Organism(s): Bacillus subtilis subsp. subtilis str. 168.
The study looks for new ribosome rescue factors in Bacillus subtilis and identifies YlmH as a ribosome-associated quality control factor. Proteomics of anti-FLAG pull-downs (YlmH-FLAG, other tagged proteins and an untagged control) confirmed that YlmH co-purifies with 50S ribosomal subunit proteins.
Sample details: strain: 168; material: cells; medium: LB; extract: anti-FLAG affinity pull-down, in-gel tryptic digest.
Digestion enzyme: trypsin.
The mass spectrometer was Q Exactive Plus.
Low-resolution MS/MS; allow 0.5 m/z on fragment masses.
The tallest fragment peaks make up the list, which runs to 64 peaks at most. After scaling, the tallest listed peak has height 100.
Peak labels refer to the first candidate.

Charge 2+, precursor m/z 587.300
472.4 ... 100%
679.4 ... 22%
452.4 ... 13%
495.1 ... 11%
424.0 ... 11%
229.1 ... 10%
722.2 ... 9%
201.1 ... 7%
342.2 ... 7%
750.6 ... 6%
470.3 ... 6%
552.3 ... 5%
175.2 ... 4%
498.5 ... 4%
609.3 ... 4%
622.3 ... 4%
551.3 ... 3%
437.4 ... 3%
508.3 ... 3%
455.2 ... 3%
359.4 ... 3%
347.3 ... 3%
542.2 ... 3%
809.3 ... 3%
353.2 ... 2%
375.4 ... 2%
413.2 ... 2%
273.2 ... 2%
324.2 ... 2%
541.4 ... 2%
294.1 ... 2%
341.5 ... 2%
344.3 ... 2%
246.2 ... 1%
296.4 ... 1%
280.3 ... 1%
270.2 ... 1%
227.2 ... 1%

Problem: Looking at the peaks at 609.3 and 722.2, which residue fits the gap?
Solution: Gap of 112.9 observed, consistent with residue mass 113.1 for leucine or isoleucine (L/I).

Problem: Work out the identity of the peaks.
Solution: {"y2": 294.1, "y4": 452.4, "y6": 622.3, "y7": 679.4, "y8": 750.6, "b3": 353.2, "b4": 424.0, "b5": 495.1, "b6": 552.3, "b7": 609.3, "b8": 722.2, "b9": 809.3, "y3-H2O": 347.3}

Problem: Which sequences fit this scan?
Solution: {"(pyro)-QLQAAGGISAM(ox)K": 0.99}